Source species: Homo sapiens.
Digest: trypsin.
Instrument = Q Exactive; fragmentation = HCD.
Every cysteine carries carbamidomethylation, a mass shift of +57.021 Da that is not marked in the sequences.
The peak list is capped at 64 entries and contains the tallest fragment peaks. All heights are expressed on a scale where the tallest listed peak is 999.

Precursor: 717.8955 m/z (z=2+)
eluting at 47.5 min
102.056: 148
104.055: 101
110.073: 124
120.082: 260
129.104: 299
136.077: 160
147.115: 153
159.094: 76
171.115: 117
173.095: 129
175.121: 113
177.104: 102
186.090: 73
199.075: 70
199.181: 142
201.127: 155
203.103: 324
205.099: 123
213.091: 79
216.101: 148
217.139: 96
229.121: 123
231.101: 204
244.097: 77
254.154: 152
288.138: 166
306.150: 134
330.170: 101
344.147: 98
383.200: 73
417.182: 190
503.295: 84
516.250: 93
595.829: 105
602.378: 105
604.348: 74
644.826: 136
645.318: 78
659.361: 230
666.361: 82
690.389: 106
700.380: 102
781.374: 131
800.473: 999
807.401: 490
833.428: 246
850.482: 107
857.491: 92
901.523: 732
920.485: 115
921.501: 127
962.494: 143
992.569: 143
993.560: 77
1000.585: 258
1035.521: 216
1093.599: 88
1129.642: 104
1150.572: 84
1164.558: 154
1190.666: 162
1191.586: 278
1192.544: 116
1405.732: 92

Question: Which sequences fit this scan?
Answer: GFTEVTPVTGASLR
Conf.: 99%
Not ruled out: none found

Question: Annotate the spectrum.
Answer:
| m/z | ion |
|---|---|
| 102.056 | immonium E |
| 120.082 | immonium F |
| 175.121 | y1 |
| 177.104 | a2 |
| 205.099 | b2 |
| 216.101 | int. GAS |
| 288.138 | b3-H2O |
| 306.150 | b3 |
| 330.170 | int. TEV |
| 417.182 | b4-H2O |
| 503.295 | y5 |
| 516.250 | b5-H2O |
| 604.348 | y6 |
| 800.473 | y8 |
| 901.523 | y9 |
| 1000.585 | y10 |
| 1129.642 | y11 |

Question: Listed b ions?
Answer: b2 and b3.